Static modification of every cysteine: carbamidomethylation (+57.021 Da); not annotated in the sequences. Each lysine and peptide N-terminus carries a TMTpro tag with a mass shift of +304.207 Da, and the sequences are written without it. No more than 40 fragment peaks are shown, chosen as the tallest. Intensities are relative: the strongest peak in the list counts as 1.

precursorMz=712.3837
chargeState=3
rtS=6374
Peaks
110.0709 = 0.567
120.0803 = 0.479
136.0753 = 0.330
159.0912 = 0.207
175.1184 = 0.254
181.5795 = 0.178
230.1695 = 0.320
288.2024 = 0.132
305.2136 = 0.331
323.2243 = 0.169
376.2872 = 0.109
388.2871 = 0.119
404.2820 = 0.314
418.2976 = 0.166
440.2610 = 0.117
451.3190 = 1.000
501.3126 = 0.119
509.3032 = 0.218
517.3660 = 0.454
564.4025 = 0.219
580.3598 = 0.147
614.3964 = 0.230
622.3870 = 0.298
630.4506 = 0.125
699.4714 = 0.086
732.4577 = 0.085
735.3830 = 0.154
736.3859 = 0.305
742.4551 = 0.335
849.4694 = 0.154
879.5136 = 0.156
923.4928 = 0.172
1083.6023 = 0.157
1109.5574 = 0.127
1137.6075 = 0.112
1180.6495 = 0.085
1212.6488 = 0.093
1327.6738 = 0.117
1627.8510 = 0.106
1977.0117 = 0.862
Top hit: GFLWDEGFHQLVVQR (confident)
Precursor error: +0.4 ppm
Explained intensity: 41%
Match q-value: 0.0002
From protein: Mannosyl-oligosaccharide glucosidase (Mogs, Q80UM7)
Protein's organism: Mus musculus
Stretches of unproven order: G1-F2, V12-Q14
Peak labels: y1 175.1184, y4 501.3126, y5 614.3964, y6 742.4551, y7 879.5136, y7^2 440.2610, y9 1083.6023, y10 1212.6488, y11 1327.6738, b2 509.3032, b3 622.3870, b5 923.4928, b7 1109.5574, Imm-H 110.0709, Imm-F 120.0803, Imm-W 159.0912, intact tag 305.2136

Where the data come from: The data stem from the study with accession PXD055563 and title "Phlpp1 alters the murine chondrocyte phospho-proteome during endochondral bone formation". Sampled organism(s): Mus musculus. Sample conditions: material: chondrocytes; extract: total protein (unenriched); fraction: 02. Digestion: trypsin. The instrument in this experiment was Orbitrap Fusion Lumos.